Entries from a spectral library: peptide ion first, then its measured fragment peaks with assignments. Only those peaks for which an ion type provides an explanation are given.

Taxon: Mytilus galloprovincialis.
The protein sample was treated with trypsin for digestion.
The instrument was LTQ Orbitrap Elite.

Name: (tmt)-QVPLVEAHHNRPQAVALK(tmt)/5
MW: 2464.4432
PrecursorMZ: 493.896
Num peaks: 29
110.0710 360 imm. H
181.1087 35 internal AH-CO
183.1491 201 internal PL-CO
201.1234 46 internal VE-CO
209.1031 30 internal AH
211.1442 111 internal PL
226.1183 27 internal PQ
229.1180 39 internal VE
230.1703 504 cleaved tag
330.2338 292 y4^2
338.1465 44 internal EAH
358.2288 999 b1
376.2760 375 y1
429.3025 90 a2
457.2972 594 b2
489.3598 149 y2
560.3972 185 y3
659.4668 46 y4
667.4347 108 b4
730.4996 33 y5
955.6122 83 y7
1225.7512 112 y9
1345.7913 68 y10-NH3
1362.8148 487 y10
1499.8746 127 y11
1570.9043 41 y12
1571.9073 52 y12 iso1
1699.9518 177 y13
1799.0205 85 y14
Confidence in the match: very strong, 99%

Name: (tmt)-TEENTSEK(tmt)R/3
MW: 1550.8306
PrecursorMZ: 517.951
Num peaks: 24
102.0549 152 imm. E
112.0867 113 imm. R-NH3
158.0922 89 y1-NH3
175.1187 532 y1
230.1703 999 cleaved tag
303.2240 87 a1
331.2189 129 b1
432.2671 82 a2
460.2605 424 b2
515.3509 192 y2-NH3
532.3752 221 y2
561.3078 207 a3
589.3032 448 b3
611.3147 73 y8^2
644.3929 125 y3-NH3
675.3481 106 a4
703.3452 289 b4
731.4266 184 y4-NH3
748.4509 67 y4
891.4277 77 b6
946.5203 66 y6-NH3
1020.4637 112 b7
1092.5875 72 y7
1221.6232 61 y8
Confidence in the match: very strong, 99%

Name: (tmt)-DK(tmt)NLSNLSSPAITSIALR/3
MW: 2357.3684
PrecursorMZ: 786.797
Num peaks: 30
158.0921 92 y1-NH3
175.1187 297 y1
230.1700 999 cleaved tag
256.1289 109 internal SPA
271.1755 98 y2-NH3
282.1805 143 internal PAI
315.1664 101 internal NLS
345.1958 131 b1
408.7501 87 b3^2
465.2935 108 b4^2
470.2593 106 internal PAITS
508.8106 259 b5^2
559.3555 159 y5
622.3689 108 b7^2
643.3788 115 y6-NH3
656.8845 127 b8-H2O^2
660.4010 214 y6
700.4016 150 b9-H2O^2
709.3972 116 b9^2
773.4879 342 y7
844.5183 361 y8
923.5634 99 y9-H2O
941.5715 993 y9
1028.6030 427 y10
1115.6339 731 y11
1130.6479 900 b6
1228.7087 351 y12
1330.7639 240 b8
1342.7551 137 y13
1429.7874 175 y14
Confidence in the match: very strong, 99%